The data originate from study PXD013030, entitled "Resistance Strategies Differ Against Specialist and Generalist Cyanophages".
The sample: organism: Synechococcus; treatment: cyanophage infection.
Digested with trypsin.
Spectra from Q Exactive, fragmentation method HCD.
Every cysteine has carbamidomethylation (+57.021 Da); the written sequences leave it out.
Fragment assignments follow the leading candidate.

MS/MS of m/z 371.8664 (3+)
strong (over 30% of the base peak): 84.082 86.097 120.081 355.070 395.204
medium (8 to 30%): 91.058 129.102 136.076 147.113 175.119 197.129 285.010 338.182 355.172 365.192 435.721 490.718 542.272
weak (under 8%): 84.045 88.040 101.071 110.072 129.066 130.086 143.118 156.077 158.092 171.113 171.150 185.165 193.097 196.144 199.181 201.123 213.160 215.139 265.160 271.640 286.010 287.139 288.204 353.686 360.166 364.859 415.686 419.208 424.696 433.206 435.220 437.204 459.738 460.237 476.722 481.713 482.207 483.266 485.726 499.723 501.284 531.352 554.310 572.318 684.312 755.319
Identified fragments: y1 (175.119) | y2 (338.182) | y3 (395.204) | y4 (542.272) | y4^2 (271.640) | b4 (501.284) | b5 (572.318) | y1-NH3 (158.092) | b4-H2O (483.266) | b5-H2O (554.310) | internal GL-CO (143.118) | internal GL (171.113) | imm(K-NH3) (84.082) | imm(L/I) (86.097) | imm(F) (120.081) | imm(Y) (136.076)
Match: KW[Oxidation]GLAFGYR, moderate
Precursor neutral mass: 1112.577 Da